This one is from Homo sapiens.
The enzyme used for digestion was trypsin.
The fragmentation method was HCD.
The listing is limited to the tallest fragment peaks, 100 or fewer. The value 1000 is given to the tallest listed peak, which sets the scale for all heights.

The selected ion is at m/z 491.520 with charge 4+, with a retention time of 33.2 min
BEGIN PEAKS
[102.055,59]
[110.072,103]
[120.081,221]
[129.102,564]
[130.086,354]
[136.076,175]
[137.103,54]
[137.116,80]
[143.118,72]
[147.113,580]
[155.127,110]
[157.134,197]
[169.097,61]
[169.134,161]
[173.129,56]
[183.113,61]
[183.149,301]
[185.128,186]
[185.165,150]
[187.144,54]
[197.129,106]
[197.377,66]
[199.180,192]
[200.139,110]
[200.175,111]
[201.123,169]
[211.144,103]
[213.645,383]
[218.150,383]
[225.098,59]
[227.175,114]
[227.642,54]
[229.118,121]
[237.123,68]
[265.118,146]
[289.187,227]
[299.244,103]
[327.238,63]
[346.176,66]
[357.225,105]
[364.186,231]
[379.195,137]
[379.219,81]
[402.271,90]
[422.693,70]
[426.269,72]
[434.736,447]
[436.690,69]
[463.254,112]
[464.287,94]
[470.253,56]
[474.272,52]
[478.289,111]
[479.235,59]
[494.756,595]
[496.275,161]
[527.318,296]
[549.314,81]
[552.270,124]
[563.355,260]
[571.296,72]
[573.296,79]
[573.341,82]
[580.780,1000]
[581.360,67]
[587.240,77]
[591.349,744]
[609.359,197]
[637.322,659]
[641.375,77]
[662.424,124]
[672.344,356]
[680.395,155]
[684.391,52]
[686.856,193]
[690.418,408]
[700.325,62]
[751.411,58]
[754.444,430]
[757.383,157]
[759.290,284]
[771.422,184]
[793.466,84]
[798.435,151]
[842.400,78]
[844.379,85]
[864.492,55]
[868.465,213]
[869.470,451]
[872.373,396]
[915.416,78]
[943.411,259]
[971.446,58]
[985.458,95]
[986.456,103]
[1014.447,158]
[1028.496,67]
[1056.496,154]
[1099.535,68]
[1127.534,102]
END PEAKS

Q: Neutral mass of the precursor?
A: M = (m/z − 1.00728) × 4 = 1962.051 Da.

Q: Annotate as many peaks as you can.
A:
580.780: y(11)^2
591.349: b(5)
637.322: y(12)^2
494.756: y(9)^2
147.113: y(1)
129.102: y(1)-18
690.418: b(6)
218.150: y(2)
130.086: y(1)-17
563.355: a(5)
364.186: internal-VTY
289.187: y(3)
686.856: y(13)^2
136.076: imm. Y
201.123: y(2)-17
662.424: a(6)
552.270: y(10)^2
463.254: internal-VTYV
200.175: a(2)
200.139: y(2)-18
211.144: b(2)-17
402.271: y(4)
573.341: b(5)-18
346.176: internal-VTY-18
102.055: imm. E
474.272: b(4)-18

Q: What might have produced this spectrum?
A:
1. KVTYVVIGDGRDEEIAAK [99%]

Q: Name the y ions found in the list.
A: y1, y2, y3, y4, y9, y10, y11, y12 and y13.